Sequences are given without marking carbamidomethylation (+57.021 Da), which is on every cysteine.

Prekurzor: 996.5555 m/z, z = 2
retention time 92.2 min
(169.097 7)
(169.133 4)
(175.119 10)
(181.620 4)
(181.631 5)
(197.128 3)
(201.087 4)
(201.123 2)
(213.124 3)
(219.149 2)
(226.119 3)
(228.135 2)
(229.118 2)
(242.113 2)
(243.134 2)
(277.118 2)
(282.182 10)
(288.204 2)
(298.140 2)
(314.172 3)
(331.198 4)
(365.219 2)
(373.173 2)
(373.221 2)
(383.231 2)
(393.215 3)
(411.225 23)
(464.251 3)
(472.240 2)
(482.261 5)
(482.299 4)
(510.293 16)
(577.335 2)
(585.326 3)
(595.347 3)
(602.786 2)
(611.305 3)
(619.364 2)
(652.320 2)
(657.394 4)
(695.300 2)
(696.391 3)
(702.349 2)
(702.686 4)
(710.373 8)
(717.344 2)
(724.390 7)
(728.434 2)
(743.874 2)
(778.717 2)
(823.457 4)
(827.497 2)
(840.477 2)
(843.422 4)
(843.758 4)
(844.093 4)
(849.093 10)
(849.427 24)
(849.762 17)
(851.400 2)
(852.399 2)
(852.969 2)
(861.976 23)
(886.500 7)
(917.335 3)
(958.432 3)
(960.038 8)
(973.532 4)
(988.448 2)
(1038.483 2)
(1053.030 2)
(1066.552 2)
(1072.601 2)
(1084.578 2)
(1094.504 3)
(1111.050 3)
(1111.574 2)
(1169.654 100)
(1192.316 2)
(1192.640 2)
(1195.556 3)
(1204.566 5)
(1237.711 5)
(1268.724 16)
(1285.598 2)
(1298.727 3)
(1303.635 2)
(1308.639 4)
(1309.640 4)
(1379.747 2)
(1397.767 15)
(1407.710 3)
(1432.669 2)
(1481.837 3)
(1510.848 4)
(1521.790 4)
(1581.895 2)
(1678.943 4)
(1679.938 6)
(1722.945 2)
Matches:
1) EALPALEVPVSPVTTAEIR (confidence 99%)
Theoretical neutral mass: 1991.0939 Da
Cleavages seen: 12 of 18
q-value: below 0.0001
Precursor neutral mass: 1991.096 Da
Stretches of unproven order: E1-A2, P12-E17
Fragment assignments: internal PA = 169.097; internal VP-CO = 169.133; y1 = 175.119; internal VP = 197.128; b2 = 201.087; internal VT = 201.123; internal EV = 229.118; internal LE = 243.134; internal ALP = 282.182; y2 = 288.204; b3 = 314.172; a4 = 383.231; b4-H2O = 393.215; b4 = 411.225; b5-H2O = 464.251; b5 = 482.261; internal PALEV = 510.293; b6-H2O = 577.335; y11²⁺ = 585.326; b6 = 595.347; a7 = 696.391; b7 = 724.390; b8 = 823.457; y8 = 886.500; y9 = 973.532; y10 = 1072.601; y11 = 1169.654; y12 = 1268.724; y13-H2O = 1379.747; y13 = 1397.767; y14 = 1510.848; y15 = 1581.895; y16 = 1678.943; y16 isotope = 1679.938
Probable second peptide in the scan: FVPREEGPYEVEVTYDGVPVPGSPFPLEAVAPTKPSK, 4+, precursor 997.01. Ions: y3 = 331.198; y6 = 657.394; y7 = 728.434; y8 = 827.497; b10 = 1204.566; y12 = 1237.711; b11 = 1303.635; b12 = 1432.669; y14 = 1481.837; y17 = 1722.945

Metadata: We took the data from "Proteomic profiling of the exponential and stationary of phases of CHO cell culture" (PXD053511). Sample source (organism): Cricetulus griseus. Conditions of this sample: strain: CHO-K1GS (non-antibody producing); material: cell pellet; medium: CD FortiCHO with 4 mM L-glutamine; treatment: cycloheximide before harvest; dose: 100 µg/ml for 5 min; time: 96 h (exponential phase). The proteins were cleaved with trypsin. The fragmentation method was HCD, and the measurements were made on Orbitrap Eclipse.